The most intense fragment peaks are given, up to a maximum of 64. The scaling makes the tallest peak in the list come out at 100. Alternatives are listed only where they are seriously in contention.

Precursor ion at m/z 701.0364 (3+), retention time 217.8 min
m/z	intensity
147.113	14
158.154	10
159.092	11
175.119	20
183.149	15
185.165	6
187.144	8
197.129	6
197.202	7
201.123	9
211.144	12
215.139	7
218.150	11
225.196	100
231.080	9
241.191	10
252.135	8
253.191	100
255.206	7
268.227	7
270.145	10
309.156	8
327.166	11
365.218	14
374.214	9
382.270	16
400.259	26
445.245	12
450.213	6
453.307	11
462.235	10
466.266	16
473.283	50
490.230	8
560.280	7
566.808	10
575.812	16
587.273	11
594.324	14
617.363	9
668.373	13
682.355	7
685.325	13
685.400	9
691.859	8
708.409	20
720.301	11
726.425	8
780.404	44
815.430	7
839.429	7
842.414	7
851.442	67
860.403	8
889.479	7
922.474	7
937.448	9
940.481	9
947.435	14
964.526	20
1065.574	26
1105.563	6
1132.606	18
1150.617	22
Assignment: (+26)-ILFPATGYM(ox)TLAWQTFAK (confidence 0.85)
PTMs: an acetaldehyde adduct on the N-terminus and oxidation on M9
Calculated monoisotopic mass: 2100.0754 Da
Explained intensity: 56%
Ion assignments: y1 147.113, Imm-W 159.092, int. TL-CO 187.144, int. TL-H2O 197.129, y2-NH3 201.123, int. TL 215.139, y2 218.150, a2 225.196, int. PAT-H2O 252.135, b2 253.191, int. PAT 270.145, int. PATG 327.166, y3 365.218, b3 400.259, y4 466.266, int. PATGY 490.230, y5 594.324, b7-H2O 708.409, b7 726.425, y6 780.404, y15-H2O++ 842.414, y7 851.442, b8 889.479, y8 964.526, y9 1065.574

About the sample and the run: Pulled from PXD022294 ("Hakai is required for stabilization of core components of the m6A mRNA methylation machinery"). In terms of species, the sample is from Drosophila melanogaster. Sample details: strain: S2R+; material: cells; genotype: control knockdown (lacZ dsRNA). For digestion, trypsin was used. Note that the data were acquired on Q Exactive Plus with HCD fragmentation.